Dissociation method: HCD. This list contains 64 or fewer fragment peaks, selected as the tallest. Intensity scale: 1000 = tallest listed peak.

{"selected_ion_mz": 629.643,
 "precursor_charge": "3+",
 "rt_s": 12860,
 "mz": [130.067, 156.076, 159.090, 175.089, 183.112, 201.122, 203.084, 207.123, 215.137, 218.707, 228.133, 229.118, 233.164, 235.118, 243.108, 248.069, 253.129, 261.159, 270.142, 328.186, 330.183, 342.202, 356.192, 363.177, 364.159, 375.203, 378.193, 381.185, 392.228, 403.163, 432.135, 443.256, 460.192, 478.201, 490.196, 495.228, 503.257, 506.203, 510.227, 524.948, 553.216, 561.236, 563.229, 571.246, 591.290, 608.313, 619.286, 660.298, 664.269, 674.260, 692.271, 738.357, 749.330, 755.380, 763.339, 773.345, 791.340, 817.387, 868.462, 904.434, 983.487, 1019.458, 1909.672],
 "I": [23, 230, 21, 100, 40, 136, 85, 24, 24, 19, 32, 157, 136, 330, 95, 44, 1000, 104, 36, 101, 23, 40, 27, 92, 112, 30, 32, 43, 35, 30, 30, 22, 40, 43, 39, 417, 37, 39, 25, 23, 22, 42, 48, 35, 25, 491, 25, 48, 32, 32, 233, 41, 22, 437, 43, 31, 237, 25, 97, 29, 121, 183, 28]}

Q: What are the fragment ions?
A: 253.129 -> y2; 608.313 -> y5; 755.380 -> y6; 495.228 -> y4; 235.118 -> y2-H2O; 791.340 -> b7; 692.271 -> b6; 156.076 -> y1; 1019.458 -> b9; 229.118 -> int EV; 233.164 -> int LF-CO; 201.122 -> int EV-CO; 983.487 -> y8; 364.159 -> y3-NH3; 261.159 -> int LF; 328.186 -> int VLD; 175.089 -> a2; 868.462 -> y7; 243.108 -> int NQ; 363.177 -> y3-H2O; 203.084 -> b2; 563.229 -> b5; 248.069 -> int SC(cam); 381.185 -> y3; 478.201 -> y4-NH3; 763.339 -> a7; 738.357 -> y6-NH3; 342.202 -> int LEV; 490.196 -> int SC(cam)LE; 503.257 -> int FLNQ; 228.133 -> int LN; 674.260 -> b6-H2O; 378.193 -> y6++; 375.203 -> int FLN; 403.163 -> int C(cam)LE; 432.135 -> b4-H2O; 356.192 -> int LNQ; 591.290 -> y5-NH3

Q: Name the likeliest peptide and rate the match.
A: MASC(cam)LEVLDLFLNQPH
Certainty: almost certain, 99%
Runners-up: none found

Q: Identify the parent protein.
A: Fatty acid synthase (FASN, P49327), residues 2088 to 2103.

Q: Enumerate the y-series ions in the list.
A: y1, y2, y3, y4, y5, y6, y7 and y8.

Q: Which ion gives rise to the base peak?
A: For m/z 253.129, the assignment is y2: the last 2 residues (PH), charge 1+.

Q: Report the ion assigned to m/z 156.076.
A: m/z 156.076 is identified as y1, representing the last residue (H), charge 1+.